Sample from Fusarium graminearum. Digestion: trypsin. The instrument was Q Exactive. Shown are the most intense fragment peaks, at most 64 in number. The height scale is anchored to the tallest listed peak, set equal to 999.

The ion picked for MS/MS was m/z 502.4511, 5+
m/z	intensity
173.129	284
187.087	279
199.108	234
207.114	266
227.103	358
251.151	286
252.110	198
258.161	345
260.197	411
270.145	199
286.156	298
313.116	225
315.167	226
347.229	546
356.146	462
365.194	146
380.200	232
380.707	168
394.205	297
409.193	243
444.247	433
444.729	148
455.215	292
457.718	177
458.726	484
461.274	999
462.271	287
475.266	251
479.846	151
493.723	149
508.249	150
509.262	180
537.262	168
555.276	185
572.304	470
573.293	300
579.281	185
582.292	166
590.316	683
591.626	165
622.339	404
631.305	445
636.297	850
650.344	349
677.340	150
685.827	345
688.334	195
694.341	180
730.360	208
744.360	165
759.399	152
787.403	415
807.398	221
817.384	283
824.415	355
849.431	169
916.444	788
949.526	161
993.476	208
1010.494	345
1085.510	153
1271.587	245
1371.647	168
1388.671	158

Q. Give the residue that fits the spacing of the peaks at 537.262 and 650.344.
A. A gap of 113.082 fits leucine or isoleucine (L/I), residue mass 113.084.

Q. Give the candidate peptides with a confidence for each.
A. VWNHLHEPEEVKWSFENSLK (prob. 99%)

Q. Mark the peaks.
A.
- y4, 461.274
- b10 2+, 636.297
- b7, 916.444
- y5, 590.316
- y3, 347.229
- b7 2+, 458.726
- y5-H2O, 572.304
- internal EPE, 356.146
- y4-NH3, 444.247
- b6, 787.403
- y2, 260.197
- internal EP, 227.103
- y7, 824.415
- b5, 650.344
- y8, 1010.494
- a2, 258.161
- b11 2+, 685.827
- y5-NH3, 573.293
- b2, 286.156
- b6 2+, 394.205
- internal PEEV, 455.215
- internal HL, 251.151
- b10, 1271.587
- internal EP-CO, 199.108
- y9 3+, 380.200
- internal NSL, 315.167
- y7-NH3, 807.398
- y8-NH3, 993.476
- internal NH, 252.110
- a4, 509.262
- b4, 537.262
- internal NHL, 365.194

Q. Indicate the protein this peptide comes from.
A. NADP-dependent oxidoreductase domain-containing protein (FUG_LOCUS562588, A0A2H3GPW0, Gibberella zeae), residues 86 to 105; it is shared, with other genes numbering 1.

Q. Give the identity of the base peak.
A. For m/z 461.274, the assignment is y4: the last 4 residues (NSLK), charge 1+.

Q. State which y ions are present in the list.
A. y2, y3, y4, y5, y7, y8 and y9.

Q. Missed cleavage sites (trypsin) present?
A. Missed sites: 1, after K12.